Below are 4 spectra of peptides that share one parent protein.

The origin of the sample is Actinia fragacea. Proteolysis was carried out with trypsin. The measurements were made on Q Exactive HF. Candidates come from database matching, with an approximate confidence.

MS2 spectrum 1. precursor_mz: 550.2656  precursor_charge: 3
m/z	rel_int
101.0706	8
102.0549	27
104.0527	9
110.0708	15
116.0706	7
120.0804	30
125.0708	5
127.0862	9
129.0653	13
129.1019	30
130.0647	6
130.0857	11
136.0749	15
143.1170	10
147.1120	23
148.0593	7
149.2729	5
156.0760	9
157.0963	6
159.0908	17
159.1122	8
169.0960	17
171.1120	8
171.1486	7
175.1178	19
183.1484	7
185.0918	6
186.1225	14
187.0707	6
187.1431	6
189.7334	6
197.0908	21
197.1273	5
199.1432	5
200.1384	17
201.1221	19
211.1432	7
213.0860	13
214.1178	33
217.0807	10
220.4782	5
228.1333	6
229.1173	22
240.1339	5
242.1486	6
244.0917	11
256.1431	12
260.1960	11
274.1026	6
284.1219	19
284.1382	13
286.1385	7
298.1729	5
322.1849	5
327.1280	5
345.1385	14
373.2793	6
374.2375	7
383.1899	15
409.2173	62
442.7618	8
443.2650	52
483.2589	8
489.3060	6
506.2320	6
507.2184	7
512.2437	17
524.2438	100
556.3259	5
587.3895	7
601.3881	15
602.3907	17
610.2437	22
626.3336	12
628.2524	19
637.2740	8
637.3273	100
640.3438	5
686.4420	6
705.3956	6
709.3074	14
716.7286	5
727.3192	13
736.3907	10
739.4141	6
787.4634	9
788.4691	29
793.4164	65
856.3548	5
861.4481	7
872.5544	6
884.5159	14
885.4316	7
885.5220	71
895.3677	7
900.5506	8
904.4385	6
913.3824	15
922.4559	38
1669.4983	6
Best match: AGDTPDAVEGVIDSFR (prob. 0.99)
Marked peaks: 101.0706 is a2, 102.0549 is imm(E), 120.0804 is imm(F), 129.0653 is b2, 175.1178 is y1, 244.0917 is b3, 274.1026 is internal-GDT, 284.1219 is internal-PDA, 286.1385 is internal-DAV, 322.1849 is y2, 327.1280 is b4-H2O, 345.1385 is b4, 383.1899 is internal-PDAV, 409.2173 is y3, 506.2320 is y4-H2O, 507.2184 is y4-NH3, 524.2438 is y4, 610.2437 is b7-H2O, 628.2524 is b7, 637.3273 is y5, 709.3074 is b8-H2O, 727.3192 is b8, 736.3907 is y6, 793.4164 is y7, 856.3548 is b9, 895.3677 is b10-H2O, 904.4385 is y8-H2O, 913.3824 is b10, 922.4559 is y8

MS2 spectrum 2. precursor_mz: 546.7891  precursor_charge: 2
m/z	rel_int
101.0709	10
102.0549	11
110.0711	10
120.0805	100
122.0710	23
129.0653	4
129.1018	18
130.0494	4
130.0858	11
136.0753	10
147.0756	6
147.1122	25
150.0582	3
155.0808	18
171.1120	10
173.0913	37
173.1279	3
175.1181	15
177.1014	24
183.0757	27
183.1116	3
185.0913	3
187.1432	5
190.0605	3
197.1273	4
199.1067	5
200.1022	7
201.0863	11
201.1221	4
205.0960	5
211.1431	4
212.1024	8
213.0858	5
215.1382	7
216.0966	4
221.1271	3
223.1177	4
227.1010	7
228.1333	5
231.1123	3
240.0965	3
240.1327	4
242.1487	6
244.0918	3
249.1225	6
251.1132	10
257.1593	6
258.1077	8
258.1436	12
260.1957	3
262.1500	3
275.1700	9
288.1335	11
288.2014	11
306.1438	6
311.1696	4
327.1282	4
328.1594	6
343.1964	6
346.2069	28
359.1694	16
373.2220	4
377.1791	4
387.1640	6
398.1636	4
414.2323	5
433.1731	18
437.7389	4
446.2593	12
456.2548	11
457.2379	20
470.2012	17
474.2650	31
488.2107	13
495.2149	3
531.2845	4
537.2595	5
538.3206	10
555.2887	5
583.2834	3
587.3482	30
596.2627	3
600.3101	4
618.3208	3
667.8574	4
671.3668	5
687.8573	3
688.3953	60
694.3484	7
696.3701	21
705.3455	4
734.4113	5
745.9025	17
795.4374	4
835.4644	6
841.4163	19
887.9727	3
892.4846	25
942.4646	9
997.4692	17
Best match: EAGFTIQAQK (prob. 0.99)
Marked peaks: 101.0709 is imm(Q), 102.0549 is a1, 120.0805 is imm(F), 129.0653 is internal-AG, 129.1018 is y1-H2O, 130.0858 is y1-NH3, 147.1122 is y1, 173.0913 is a2, 177.1014 is internal-GF-CO, 183.0757 is b2-H2O, 187.1432 is internal-TI-CO, 197.1273 is internal-TI-H2O, 200.1022 is internal-QA, 201.0863 is b2, 205.0960 is internal-GF, 215.1382 is internal-TI, 221.1271 is internal-FT-CO, 231.1123 is internal-FT-H2O, 240.0965 is b3-H2O, 242.1487 is internal-IQ, 249.1225 is internal-FT, 257.1593 is y2-H2O, 258.1077 is b3, 258.1436 is y2-NH3, 275.1700 is y2, 288.1335 is internal-GFT-H2O, 306.1438 is internal-GFT, 328.1594 is internal-QAQ, 343.1964 is internal-TIQ, 346.2069 is y3, 377.1791 is internal-AGFT, 387.1640 is b4-H2O, 414.2323 is internal-TIQA, 437.7389 is y8-H2O 2+, 456.2548 is y4-H2O, 457.2379 is y4-NH3, 474.2650 is y4, 488.2107 is b5-H2O, 587.3482 is y5, 671.3668 is y6-NH3, 688.3953 is y6, 835.4644 is y7, 892.4846 is y8

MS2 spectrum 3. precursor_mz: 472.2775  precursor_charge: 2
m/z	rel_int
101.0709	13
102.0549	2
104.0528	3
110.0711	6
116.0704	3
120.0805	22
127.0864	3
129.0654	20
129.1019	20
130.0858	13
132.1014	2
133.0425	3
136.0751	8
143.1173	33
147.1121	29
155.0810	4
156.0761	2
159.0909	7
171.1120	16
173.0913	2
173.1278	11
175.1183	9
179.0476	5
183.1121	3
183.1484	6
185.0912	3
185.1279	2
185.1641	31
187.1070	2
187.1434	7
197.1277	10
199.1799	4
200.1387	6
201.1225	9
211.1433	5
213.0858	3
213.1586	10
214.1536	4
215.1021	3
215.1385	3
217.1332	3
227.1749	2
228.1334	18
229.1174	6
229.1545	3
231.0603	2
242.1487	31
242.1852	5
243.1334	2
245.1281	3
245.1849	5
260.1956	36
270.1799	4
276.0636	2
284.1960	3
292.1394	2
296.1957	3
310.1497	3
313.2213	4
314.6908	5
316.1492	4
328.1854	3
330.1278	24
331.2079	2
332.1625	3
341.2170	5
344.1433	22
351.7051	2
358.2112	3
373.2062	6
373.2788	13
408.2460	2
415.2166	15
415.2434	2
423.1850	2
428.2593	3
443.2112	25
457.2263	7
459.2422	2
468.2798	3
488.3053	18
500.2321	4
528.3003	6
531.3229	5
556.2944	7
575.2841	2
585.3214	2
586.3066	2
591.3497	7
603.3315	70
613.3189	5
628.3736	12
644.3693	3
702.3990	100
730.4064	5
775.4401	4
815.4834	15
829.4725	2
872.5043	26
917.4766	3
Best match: AGLVDDIIK (prob. 0.99)
Marked peaks: 101.0709 is a2, 129.0654 is b2, 129.1019 is y1-H2O, 130.0858 is y1-NH3, 143.1173 is internal-GL-CO, 147.1121 is y1, 171.1120 is internal-GL, 185.1641 is internal-LV-CO, 187.1070 is internal-VD-CO, 199.1799 is internal-II-CO, 201.1225 is internal-DI-CO, 213.1586 is internal-LV, 214.1536 is a3, 215.1021 is internal-VD, 227.1749 is internal-II, 229.1174 is internal-DI, 231.0603 is internal-DD, 242.1487 is b3, 242.1852 is y2-H2O, 260.1956 is y2, 270.1799 is internal-GLV, 313.2213 is a4, 328.1854 is internal-LVD, 330.1278 is internal-VDD, 341.2170 is b4, 344.1433 is internal-DDI, 351.7051 is y6 2+, 373.2788 is y3, 408.2460 is y7 2+, 443.2112 is internal-LVDD, 457.2263 is internal-DDII, 488.3053 is y4, 585.3214 is y5-H2O, 586.3066 is y5-NH3, 603.3315 is y5, 702.3990 is y6, 815.4834 is y7, 872.5043 is y8

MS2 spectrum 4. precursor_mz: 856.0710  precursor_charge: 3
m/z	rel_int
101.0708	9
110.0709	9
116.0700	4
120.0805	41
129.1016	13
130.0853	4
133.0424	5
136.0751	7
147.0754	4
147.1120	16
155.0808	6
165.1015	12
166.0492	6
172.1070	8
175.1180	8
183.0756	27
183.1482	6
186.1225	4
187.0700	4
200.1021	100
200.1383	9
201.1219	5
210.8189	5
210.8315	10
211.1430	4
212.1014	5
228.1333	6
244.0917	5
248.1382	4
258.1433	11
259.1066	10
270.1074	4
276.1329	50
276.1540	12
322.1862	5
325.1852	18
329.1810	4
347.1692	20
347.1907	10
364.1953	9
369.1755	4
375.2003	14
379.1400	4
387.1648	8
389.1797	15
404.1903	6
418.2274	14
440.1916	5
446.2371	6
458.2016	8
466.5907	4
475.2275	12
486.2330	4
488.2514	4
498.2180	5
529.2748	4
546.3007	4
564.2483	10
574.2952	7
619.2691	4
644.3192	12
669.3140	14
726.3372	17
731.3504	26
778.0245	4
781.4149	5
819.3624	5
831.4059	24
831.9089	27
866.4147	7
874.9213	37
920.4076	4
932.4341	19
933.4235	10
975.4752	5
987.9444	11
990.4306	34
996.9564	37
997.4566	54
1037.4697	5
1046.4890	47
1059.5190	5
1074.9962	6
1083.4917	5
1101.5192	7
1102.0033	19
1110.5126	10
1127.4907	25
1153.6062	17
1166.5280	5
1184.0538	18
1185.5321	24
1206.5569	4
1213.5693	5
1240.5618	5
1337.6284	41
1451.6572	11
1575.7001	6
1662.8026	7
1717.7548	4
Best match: AQFQVEDSPINPLHGSDSPEAAEK (prob. 0.99)
Marked peaks: 101.0708 is imm(Q), 110.0709 is imm(H), 120.0805 is imm(F), 129.1016 is y1-H2O, 130.0853 is y1-NH3, 147.1120 is y1, 172.1070 is a2, 183.0756 is b2-NH3, 183.1482 is internal-PI-CO, 200.1021 is b2, 200.1383 is internal-QV-CO, 211.1430 is internal-PI, 212.1014 is internal-NP, 228.1333 is internal-QV, 248.1382 is internal-QF-CO, 258.1433 is y2-H2O, 276.1329 is internal-QF, 276.1540 is y2, 325.1852 is internal-PIN, 329.1810 is y3-H2O, 347.1692 is b3, 347.1907 is y3, 369.1755 is internal-PEAA, 375.2003 is internal-FQV, 404.1903 is internal-QFQ, 418.2274 is y4, 458.2016 is b4-NH3, 475.2275 is b4, 498.2180 is internal-PEAAE, 546.3007 is a5, 564.2483 is y11 2+, 574.2952 is b5, 644.3192 is y6, 669.3140 is y13 2+, 726.3372 is y14 2+, 731.3504 is y7, 831.4059 is y16 2+, 831.9089 is y16 2+ isotope, 866.4147 is y17-NH3 2+, 874.9213 is y17 2+, 932.4341 is y18 2+, 987.9444 is y19-H2O 2+, 990.4306 is y10, 996.9564 is y19 2+, 997.4566 is y19 2+ isotope, 1046.4890 is y20 2+, 1074.9962 is b20 2+, 1102.0033 is b21-NH3 2+, 1110.5126 is b21 2+, 1127.4907 is y11, 1184.0538 is y22 2+, 1337.6284 is y13, 1451.6572 is y14

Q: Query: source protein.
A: guanylate kinase (LOC116288068, A0A6P8H575, Actinia tenebrosa).

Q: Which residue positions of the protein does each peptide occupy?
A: AGLVDDIIK (236-244), AGDTPDAVEGVIDSFR (299-314), AQFQVEDSPINPLHGSDSPEAAEK (493-516), EAGFTIQAQK (549-558).

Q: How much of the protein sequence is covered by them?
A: 59 of 1359 residues; coverage 4%.